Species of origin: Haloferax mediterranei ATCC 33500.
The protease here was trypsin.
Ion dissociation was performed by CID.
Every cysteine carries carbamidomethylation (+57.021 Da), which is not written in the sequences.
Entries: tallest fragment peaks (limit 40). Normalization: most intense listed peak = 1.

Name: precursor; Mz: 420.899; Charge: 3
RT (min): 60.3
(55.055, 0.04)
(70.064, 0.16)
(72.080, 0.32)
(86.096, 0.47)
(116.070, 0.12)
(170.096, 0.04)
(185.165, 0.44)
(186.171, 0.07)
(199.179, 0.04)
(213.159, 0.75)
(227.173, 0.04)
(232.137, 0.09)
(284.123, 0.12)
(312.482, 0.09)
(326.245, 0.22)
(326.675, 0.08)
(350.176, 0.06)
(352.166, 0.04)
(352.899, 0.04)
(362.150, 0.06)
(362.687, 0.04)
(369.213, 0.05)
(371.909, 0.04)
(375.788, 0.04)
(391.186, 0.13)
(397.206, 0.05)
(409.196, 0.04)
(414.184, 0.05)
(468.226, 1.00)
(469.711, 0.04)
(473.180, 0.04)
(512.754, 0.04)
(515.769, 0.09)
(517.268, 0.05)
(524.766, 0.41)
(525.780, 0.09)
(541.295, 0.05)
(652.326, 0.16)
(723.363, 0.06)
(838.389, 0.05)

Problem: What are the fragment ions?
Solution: y2 +GR 232.14 | y5 +PWH 652.33 | y6 +A 723.36 | y7 +D 838.39 | y8(2+) +P 468.23 | y9(2+) +L 524.77 | b2 +VI 213.16 | b3 +L 326.25 | a2 185.17 | int IL-CO 199.18 | int IL 227.17 | int PDA 284.12 | int LPDA 397.21 | immonium P 70.06 | immonium V 72.08 | immonium L/I 86.10 | a2 13C 186.17

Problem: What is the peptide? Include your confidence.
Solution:
1. VILPDAPWHGR (prob. 0.99)

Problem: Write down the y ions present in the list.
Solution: y2, y5, y6, y7, y8 and y9.

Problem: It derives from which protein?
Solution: Abhydrolase domain-containing 18 (HFX_1776, I3R5H1), residues 268 to 278; it is shared, with other genes numbering 1.